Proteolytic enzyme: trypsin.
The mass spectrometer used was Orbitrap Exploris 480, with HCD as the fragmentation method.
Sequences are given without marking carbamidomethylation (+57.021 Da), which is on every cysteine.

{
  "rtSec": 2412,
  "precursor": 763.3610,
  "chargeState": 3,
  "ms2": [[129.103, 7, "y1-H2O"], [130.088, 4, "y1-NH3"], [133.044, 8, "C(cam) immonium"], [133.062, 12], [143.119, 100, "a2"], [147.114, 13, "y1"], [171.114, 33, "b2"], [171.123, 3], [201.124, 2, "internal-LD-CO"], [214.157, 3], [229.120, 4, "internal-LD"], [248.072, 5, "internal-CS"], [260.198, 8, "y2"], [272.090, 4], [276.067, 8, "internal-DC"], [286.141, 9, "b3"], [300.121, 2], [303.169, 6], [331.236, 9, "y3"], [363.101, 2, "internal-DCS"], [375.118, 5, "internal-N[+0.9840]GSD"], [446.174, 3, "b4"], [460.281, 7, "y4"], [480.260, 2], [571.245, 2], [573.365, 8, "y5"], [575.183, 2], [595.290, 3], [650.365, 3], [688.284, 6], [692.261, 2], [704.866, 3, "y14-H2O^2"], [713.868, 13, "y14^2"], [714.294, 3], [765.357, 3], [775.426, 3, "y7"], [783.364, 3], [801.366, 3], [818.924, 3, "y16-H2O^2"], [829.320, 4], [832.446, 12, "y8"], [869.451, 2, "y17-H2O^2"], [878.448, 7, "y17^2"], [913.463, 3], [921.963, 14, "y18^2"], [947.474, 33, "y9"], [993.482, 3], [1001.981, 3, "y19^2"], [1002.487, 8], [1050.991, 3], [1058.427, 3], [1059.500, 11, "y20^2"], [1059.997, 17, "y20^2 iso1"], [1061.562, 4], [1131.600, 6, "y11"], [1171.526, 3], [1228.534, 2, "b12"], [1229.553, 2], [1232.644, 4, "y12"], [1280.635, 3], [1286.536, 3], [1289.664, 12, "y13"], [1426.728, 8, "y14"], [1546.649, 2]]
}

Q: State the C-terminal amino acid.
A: Lysine (K).

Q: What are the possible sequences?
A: GLDCSTEVHGTALN[+0.9840]GSDIEAIK
ID confidence: secure